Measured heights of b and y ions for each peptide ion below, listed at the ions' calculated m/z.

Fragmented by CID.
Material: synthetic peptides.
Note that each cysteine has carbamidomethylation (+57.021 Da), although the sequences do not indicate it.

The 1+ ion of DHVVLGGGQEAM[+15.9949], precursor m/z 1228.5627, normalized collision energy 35
1063.517/100.0 b11
992.480/54.0 b10
1113.536/26.0 y11
863.437/24.0 b9
778.340/23.0 y8
665.256/21.0 y7
877.408/18.0 y9
564.314/14.0 b5
621.336/10.0 b6
976.477/10.0 y10
678.357/9.0 b7
735.378/9.0 b8
451.230/7.0 b4
352.162/2.0 b3
608.234/2.0 y6
551.213/1.0 y5

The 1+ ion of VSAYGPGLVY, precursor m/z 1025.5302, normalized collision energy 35
844.456/100.0 b9
745.388/52.0 b8
605.329/45.0 y6
548.308/37.0 y5
768.393/33.0 y7
839.430/13.0 y8
632.304/2.0 b7

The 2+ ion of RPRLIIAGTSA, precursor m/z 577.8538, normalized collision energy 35
901.547/100.0 y9
533.330/91.0 b10^2+
254.161/71.0 b2
519.277/58.0 y6
489.814/56.0 b9^2+
998.599/52.0 y10
375.261/36.0 b6^2+
451.277/34.0 y9^2+
410.262/28.0 b3
439.290/28.0 b8^2+
318.719/14.0 b5^2+
177.087/13.0 y2
523.346/12.0 b4
636.430/10.0 b5
749.514/9.0 b6
406.193/7.0 y5
499.803/7.0 y10^2+
820.552/7.0 b7
877.573/7.0 b8
278.135/4.0 y3
745.445/4.0 y8
978.621/3.0 b9
335.156/2.0 y4
632.361/2.0 y7

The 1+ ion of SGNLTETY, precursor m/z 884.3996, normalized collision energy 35
703.326/100.0 b7
602.278/72.9 b6
473.235/29.2 b5
513.219/16.7 y4
372.188/9.4 b4
626.303/7.3 y5
283.129/5.2 y2
740.346/4.2 y6
412.171/2.1 y3
259.104/1.0 b3

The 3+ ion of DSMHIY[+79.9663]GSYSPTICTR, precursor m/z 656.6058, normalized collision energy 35
611.218/100.0 b10^2+
747.382/77.0 y6
374.195/72.0 y6^2+
1221.428/28.0 b10
650.329/26.0 y5
417.711/25.0 y7^2+
549.281/20.0 y4
567.702/20.0 b9^2+
436.197/18.0 y3
1134.396/18.0 b9
834.414/15.0 y7
710.268/11.0 b12^2+
971.333/10.0 b8
486.170/6.0 b8^2+
571.269/6.0 y10^2+
884.301/6.0 b7
766.810/5.0 b13^2+
542.758/4.0 y9^2+
584.250/4.0 b5
749.326/4.0 y12^2+
846.825/4.0 b14^2+
883.375/4.0 y14^2+
897.349/4.0 b15^2+
471.166/3.0 b4
499.242/3.0 y8^2+
827.279/3.0 b6
276.167/2.0 y2
325.668/2.0 y5^2+
442.654/2.0 b7^2+
692.784/2.0 y11^2+
817.855/2.0 y13^2+
997.477/2.0 y8
275.144/1.0 y4^2+
414.143/1.0 b6^2+
926.892/1.0 y15^2+
1141.531/1.0 y10

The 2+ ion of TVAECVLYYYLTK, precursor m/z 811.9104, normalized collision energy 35
850.435/100.0 y6
963.519/87.0 y7
1422.697/65.0 y11
687.371/63.0 y5
524.308/52.0 y4
1222.618/50.0 y9
1062.587/41.0 y8
711.852/28.0 y11^2+
1351.660/25.0 y10
361.245/21.0 y3
1099.513/16.0 b9
676.334/13.0 y10^2+
773.386/13.0 b7
660.302/12.0 b6
936.450/12.0 b8
611.812/10.0 y9^2+
1262.576/9.0 b10
401.203/6.0 b4
1375.660/6.0 b11
248.160/5.0 y2
272.160/5.0 b3
561.234/5.0 b5
1476.708/5.0 b12
761.387/3.0 y12^2+

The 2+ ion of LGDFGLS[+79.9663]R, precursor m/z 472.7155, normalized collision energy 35
455.201/100.0 y3
175.119/71.0 y1
342.117/21.0 y2
433.208/4.0 b4
512.223/4.0 y4
286.140/3.0 b3
387.663/3.0 y6^2+
659.291/3.0 y5
774.318/2.0 y6
171.113/1.0 b2
416.173/1.0 y7^2+
831.340/1.0 y7

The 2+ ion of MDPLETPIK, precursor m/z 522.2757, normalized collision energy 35
399.242/100.0 y7^2+
797.477/37.0 y7
247.075/11.0 b2
458.297/5.0 y4
457.212/4.0 b4
586.254/4.0 b5
587.340/3.0 y5
912.504/3.0 y8
700.424/2.0 y6

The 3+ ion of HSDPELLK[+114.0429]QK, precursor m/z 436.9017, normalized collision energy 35
485.290/100.0 y7^2+
340.125/66.0 b3
517.309/64.0 y3
566.221/51.0 b5
679.305/49.0 b6
630.393/34.0 y4
372.242/29.0 y5^2+
315.700/24.0 y4^2+
792.389/17.0 b7
275.171/15.0 y2
396.698/10.0 b7^2+
743.477/9.0 y5
283.614/6.0 b5^2+
259.158/5.0 y3^2+
542.803/3.0 y8^2+
581.796/3.0 b9^2+
147.113/2.0 y1
225.098/1.0 b2
586.320/1.0 y9^2+

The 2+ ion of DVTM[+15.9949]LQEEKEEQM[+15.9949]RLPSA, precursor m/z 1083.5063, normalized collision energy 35
947.461/100.0 y8
1025.993/58.3 y17^2+
1204.599/37.5 y10
976.459/33.3 y16^2+
962.414/29.2 b8
1333.642/29.2 y11
818.419/25.0 y7
543.325/20.8 y5
1348.594/20.8 b11
1462.684/20.8 y12
890.398/16.7 b14^2+
1038.982/16.7 b17^2+
1219.551/16.7 b10
690.360/12.5 y6
795.875/12.5 y13^2+
833.371/12.5 b7
852.417/12.5 y14^2+
995.466/12.5 b16^2+
1590.743/12.5 y13
576.270/8.3 b5
925.935/8.3 y15^2+
1476.652/8.3 b12
387.224/4.2 y4
704.328/4.2 b6

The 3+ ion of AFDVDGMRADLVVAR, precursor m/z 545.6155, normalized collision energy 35
708.867/100.0 y13^2+
601.819/30.6 y11^2+
651.353/16.5 y12^2+
334.140/11.8 b3
219.113/10.6 b2
645.811/9.4 b12^2+
596.277/8.2 b11^2+
345.224/7.1 y3
433.208/7.1 b4
444.293/7.1 y4
782.401/4.7 y14^2+
450.275/3.5 y8^2+
557.377/3.5 y5
446.703/2.4 b8^2+
515.795/2.4 y9^2+
672.404/2.4 y6
743.441/2.4 y7
482.221/1.2 b9^2+
736.297/1.2 b7

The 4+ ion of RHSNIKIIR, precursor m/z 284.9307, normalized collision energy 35
201.147/100.0 y3^2+
401.287/96.9 y3
422.274/88.8 y7^2+
147.587/74.5 b2^2+
288.203/67.3 y2
175.119/62.3 y1
321.737/51.0 y5^2+
248.125/40.8 b4^2+
378.758/38.8 y6^2+
294.167/35.7 b2
246.145/23.5 b6^3+
304.667/22.4 b5^2+
368.714/21.4 b6^2+
495.242/17.3 b4
191.103/13.3 b3^2+
265.195/13.3 y4^2+
327.538/11.2 y8^3+
252.841/8.2 y6^3+
425.256/6.1 b7^2+
608.326/6.1 b5
529.382/5.1 y4
165.752/4.1 b4^3+
381.199/3.1 b3
144.605/2.0 y2^2+
177.132/2.0 y4^3+
214.827/1.0 y5^3+